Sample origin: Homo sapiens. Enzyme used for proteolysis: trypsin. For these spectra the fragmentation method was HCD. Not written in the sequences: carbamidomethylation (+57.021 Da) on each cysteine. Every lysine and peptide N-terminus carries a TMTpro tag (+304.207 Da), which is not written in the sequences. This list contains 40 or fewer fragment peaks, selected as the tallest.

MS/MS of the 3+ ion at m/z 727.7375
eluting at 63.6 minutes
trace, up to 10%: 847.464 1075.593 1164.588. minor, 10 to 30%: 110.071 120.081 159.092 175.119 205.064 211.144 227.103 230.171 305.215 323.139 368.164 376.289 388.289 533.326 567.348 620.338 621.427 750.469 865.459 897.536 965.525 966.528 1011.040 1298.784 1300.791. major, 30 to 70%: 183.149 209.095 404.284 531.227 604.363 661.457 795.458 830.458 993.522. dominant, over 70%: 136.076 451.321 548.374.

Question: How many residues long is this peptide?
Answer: Number of residues: 14.

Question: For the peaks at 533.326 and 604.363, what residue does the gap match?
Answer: The two peaks differ by 71.037; this matches alanine (A), residue mass 71.037.

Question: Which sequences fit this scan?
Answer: VEAPEYIPISDDPK
ID confidence: 99%

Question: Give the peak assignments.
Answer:
136.08,Y immonium
183.15,int IP-28
211.14,int IP
227.10,int PE
305.22,tag ion
376.29,a1
404.28,b1
451.32,y1
533.33,b2
548.37,y2
604.36,b3
830.46,b5
865.46,y5
965.53,a6
966.53,a6 13C
993.52,b6
1075.59,y7

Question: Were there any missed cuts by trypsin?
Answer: Zero missed sites.

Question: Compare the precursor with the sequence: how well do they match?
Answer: Since the calculated m/z is 727.7360, the error works out to +2.0 ppm.

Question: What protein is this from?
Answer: Lysine-rich nucleolar protein 1 (KNOP1, Q1ED39), residues 250 to 263.